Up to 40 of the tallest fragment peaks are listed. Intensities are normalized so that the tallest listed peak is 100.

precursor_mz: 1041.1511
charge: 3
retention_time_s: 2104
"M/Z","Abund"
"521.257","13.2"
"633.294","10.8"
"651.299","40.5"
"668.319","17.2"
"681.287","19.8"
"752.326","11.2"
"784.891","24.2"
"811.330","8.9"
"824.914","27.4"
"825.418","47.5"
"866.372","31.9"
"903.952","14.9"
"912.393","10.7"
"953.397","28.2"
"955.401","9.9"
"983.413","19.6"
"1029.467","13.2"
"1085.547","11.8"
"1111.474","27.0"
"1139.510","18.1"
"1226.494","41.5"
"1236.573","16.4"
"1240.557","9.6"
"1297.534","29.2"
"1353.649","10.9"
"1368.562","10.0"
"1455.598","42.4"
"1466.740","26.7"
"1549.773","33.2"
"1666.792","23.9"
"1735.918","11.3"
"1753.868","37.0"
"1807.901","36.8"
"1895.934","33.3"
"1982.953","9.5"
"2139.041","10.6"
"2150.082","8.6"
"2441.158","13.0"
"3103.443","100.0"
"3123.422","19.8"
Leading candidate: TYTDAVC[+57.0215]TAGVTLLTVSAADGTSNAC[+57.0215]TSDAK (prob. 99%)
Modified residues: carbamidomethylation on C7 and carbamidomethylation on C26 | Formula: C127H209N35O52S2 | Mass error: +2.8 ppm | Explained intensity: 59% | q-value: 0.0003 | Stretches of unproven order: T1-V6, G10-V11, T15-V16, G21-T22, T27-K31
Peak labels: 1455.598 = y15; 1226.494 = y12; 651.299 = b6; 1753.868 = b17; 1895.934 = b19; 1549.773 = b15-H2O; 866.372 = y8; 1297.534 = y13; 953.397 = y9; 1111.474 = y11; 1466.740 = b14; 681.287 = y6; 983.413 = b9; 1139.510 = b11; 521.257 = y5; 2441.158 = b25; 752.326 = y7; 1353.649 = b13; 633.294 = b6-H2O; 912.393 = b8; 2139.041 = y22; 1368.562 = y14; 1240.557 = b12; 1982.953 = y20; 811.330 = b7

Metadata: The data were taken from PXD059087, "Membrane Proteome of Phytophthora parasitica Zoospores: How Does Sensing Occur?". The biological source of the sample is Phytophthora nicotianae. Experimental condition: material: zoospore cell body membrane fraction; time: zoospore stage; medium: V8 liquid medium, then 2% water agar for 7 days, zoospores released in water; extract: membrane-enriched (Mem-PER), SDS-PAGE gel band in-gel tryptic digest. Proteolytic enzyme: trypsin. The measurements were made on timsTOF Pro.